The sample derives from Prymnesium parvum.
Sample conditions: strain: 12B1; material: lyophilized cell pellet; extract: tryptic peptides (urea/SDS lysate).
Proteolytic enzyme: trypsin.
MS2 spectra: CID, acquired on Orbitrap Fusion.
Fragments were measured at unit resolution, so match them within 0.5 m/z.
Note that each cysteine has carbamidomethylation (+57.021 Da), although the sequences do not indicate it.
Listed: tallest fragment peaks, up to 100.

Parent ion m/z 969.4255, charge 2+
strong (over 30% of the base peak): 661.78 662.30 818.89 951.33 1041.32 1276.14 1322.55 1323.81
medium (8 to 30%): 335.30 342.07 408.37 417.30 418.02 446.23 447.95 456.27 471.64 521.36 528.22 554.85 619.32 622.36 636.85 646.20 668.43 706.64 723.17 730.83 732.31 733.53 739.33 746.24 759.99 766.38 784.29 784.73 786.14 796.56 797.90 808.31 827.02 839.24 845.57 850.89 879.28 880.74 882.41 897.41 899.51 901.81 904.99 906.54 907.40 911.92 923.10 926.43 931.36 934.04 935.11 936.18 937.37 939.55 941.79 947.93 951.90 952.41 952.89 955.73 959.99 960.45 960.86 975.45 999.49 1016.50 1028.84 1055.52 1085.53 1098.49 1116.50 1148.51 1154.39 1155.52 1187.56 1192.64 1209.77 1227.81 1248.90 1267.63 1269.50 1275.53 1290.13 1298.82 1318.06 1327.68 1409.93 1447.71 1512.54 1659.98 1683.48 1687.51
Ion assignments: 723.17 is y7, 1041.32 is y10, 1154.39 is y11, 1267.63 is y12, 818.89 is y16^2+, 784.29 is b7, 897.41 is b8, 1055.52 is b10, 766.38 is b7-H2O, 879.28 is b8-H2O, 951.33 is b9-NH3, 521.36 is y10^2+ or y5, 960.45 is parent-H2O^2+, 1155.52 is y11 iso1
Proposed sequence: WDPSGQLLASCSDDSTAK (90%)
Molecular formula: C80H124N22O32S | Matched intensity: 22% | Cleavages seen: 6 of 17 | Protein match: Uncharacterized protein (AB1Y20_009168, A0AB34K3J9) | Organism: Prymnesium parvum